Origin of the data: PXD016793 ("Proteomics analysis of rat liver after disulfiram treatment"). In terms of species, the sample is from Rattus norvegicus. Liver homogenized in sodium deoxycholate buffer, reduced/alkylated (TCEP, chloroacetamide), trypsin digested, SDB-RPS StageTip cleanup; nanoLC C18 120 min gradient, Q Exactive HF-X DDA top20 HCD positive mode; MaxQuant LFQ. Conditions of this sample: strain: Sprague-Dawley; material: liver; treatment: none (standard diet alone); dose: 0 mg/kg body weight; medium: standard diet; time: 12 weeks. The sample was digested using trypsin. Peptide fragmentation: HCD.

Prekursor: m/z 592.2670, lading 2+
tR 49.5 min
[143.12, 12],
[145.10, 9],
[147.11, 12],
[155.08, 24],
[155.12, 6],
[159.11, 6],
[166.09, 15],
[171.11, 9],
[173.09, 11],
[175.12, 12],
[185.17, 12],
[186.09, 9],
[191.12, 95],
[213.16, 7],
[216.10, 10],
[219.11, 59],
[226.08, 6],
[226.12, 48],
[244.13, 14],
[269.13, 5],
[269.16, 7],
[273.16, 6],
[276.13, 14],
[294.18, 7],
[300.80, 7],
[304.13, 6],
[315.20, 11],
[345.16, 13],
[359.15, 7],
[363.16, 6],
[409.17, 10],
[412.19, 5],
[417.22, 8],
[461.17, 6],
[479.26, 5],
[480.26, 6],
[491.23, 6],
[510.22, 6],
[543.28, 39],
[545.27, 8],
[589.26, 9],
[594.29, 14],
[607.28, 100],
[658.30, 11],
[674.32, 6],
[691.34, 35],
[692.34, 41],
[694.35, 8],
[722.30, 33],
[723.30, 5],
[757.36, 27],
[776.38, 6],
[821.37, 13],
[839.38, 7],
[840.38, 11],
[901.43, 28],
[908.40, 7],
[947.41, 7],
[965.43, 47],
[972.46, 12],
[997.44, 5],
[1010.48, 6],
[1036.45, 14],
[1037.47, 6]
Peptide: FAGSVDPTM(+15.99)DK - 0.99
Modifications: oxidation on M9
Precursor mass error: -2.7 ppm
Cleavages seen: 9 of 10
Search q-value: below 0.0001
Stretches of unproven order: M9-D10
Assignments: 607.28 is y5, 191.12 is a2, 219.11 is b2, 965.43 is y9, 543.28 is y5-CH4SO, 722.30 is y6, 901.43 is y9-CH4SO, 757.36 is b8-H2O, 244.13 is y2-H2O, 276.13 is b3, 1036.45 is y10, 821.37 is y7, 345.16 is b4-H2O, 147.11 is y1, 972.46 is y10-CH4SO, 658.30 is y6-CH4SO, 409.17 is y3, 216.10 is AGS internal, 589.26 is y5-H2O, 908.40 is y8, 359.15 is GSVD internal, 947.41 is y9-H2O, 363.16 is b4, 461.17 is DPTM(+15.99) internal, 510.22 is y4, 674.32 is b7